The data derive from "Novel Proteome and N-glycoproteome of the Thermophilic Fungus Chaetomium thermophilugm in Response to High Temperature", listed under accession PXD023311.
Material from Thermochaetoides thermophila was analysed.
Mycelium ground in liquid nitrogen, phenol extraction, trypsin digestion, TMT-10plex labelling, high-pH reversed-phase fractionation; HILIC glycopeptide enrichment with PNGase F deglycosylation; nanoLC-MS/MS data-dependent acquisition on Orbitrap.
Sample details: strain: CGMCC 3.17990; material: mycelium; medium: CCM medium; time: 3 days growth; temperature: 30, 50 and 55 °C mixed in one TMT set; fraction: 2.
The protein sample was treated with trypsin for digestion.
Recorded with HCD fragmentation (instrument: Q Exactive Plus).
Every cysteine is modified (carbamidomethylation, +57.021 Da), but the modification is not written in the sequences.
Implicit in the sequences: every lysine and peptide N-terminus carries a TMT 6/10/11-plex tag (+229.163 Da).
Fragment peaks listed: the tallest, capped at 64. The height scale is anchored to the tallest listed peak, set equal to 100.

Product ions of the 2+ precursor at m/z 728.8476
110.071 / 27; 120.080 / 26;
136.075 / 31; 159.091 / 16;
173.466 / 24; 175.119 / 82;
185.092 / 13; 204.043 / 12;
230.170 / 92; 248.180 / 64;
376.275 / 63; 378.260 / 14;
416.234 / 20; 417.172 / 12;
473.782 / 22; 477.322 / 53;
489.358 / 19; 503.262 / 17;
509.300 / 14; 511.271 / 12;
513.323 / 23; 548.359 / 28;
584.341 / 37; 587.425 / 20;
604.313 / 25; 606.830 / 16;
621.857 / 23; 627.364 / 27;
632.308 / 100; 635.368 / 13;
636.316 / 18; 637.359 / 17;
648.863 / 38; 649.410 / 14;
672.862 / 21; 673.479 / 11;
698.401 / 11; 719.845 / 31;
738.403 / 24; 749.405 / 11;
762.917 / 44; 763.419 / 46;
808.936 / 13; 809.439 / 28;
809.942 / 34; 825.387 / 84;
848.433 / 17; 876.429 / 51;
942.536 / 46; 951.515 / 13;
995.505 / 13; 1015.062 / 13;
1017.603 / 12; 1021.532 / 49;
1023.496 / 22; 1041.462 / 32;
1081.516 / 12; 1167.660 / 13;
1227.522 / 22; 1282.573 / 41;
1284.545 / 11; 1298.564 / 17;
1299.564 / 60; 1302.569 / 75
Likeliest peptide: GESEPFFGSDR 99%
Chemical formula: C61[13C]4H94N15[15N]O22
Theoretical neutral mass: 1455.6833 Da
Precursor mass error: -1.8 ppm
Bonds covered: 6 of 10
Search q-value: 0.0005
Protein: Glutathione S-transferase kappa 1 (CTHT_0069700, G0SHE1)
Protein positions: 209-219
Species: Chaetomium thermophilum
Order not shown by the fragments: G1-E2, P5-F6, G8-D10
Peak labels: b4 (632.308); cleaved tag (230.170); y7 (825.387); y1 (175.119); b6 (876.429); b10 (1282.573); y9 (1041.462); parent-18^2 (719.845); imm(F) (120.080); a4 (604.313); b7 (1023.496); b2 (416.234); a6 (848.433); b3 (503.262); a7 (995.505); y4-17 (417.172)